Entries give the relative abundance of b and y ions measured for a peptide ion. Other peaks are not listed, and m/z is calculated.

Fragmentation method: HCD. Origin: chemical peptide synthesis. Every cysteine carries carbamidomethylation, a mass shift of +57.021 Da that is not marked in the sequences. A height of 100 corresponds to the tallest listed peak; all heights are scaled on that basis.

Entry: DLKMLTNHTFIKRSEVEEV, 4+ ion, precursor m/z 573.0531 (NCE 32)
{118.086, 100} <y1>
{229.118, 82} <b2>
{247.129, 5} <y2>
{357.213, 7} <b3>
{477.247, 10} <b8 2+>
{488.254, 14} <b4>
{527.771, 13} <b9 2+>
{544.801, 2} <y9 2+>
{562.643, 2} <b14 3+>
{601.338, 6} <b5>
{605.658, 17} <b15 3+>
{618.335, 3} <y10 2+>
{638.680, 15} <b16 3+>
{681.695, 36} <b17 3+>
{687.698, 3} <y17 3+>
{724.709, 22} <b18 3+>
{816.428, 6} <b7>
{843.461, 10} <b14 2+>
{844.934, 9} <y14 2+>
{901.476, 3} <y15 2+>
{907.983, 9} <b15 2+>
{1022.038, 5} <b17 2+>

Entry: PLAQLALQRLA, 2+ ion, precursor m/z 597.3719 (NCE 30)
{203.139, 5} <y2>
{211.144, 69} <b2>
{282.181, 40} <b3>
{359.240, 10} <y3>
{410.240, 37} <b4>
{487.299, 19} <y4>
{496.306, 31} <b9 2+>
{523.324, 19} <b5>
{552.848, 16} <b10 2+>
{594.361, 10} <b6>
{600.383, 34} <y5>
{671.420, 74} <y6>
{707.445, 3} <b7>
{784.504, 57} <y7>
{835.504, 3} <b8>
{912.562, 45} <y8>
{983.600, 100} <y9>
{1096.684, 20} <y10>

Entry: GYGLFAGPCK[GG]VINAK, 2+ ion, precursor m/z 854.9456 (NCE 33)
{147.113, 14} <y1>
{218.150, 18} <y2>
{221.092, 26} <b2>
{278.114, 100} <b3>
{332.193, 26} <y3>
{391.198, 11} <b4>
{445.277, 23} <y4>
{522.287, 22} <y8 2+>
{544.345, 19} <y5>
{550.798, 30} <y9 2+>
{586.316, 7} <y10 2+>
{659.850, 12} <y11 2+>
{786.483, 9} <y6>
{946.514, 9} <y7>
{1043.567, 42} <y8>
{1100.588, 98} <y9>
{1171.625, 66} <y10>
{1318.694, 35} <y11>

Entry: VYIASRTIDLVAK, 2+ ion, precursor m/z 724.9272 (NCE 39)
{147.113, 42} <y1>
{218.150, 62} <y2>
{263.139, 41} <b2>
{317.218, 9} <y3>
{376.223, 7} <b3>
{430.302, 8} <y4>
{447.260, 2} <b4>
{510.280, 4} <b9 2+>
{545.329, 2} <y5>
{593.861, 2} <y11 2+>
{675.393, 2} <y12 2+>
{690.393, 4} <b6>
{791.441, 3} <b7>
{904.525, 2} <b8>
{1019.552, 100} <b9>
{1073.631, 8} <y10>
{1132.636, 35} <b10>
{1186.715, 8} <y11>
{1231.704, 11} <b11>
{1302.742, 4} <b12>
{1349.779, 2} <y12>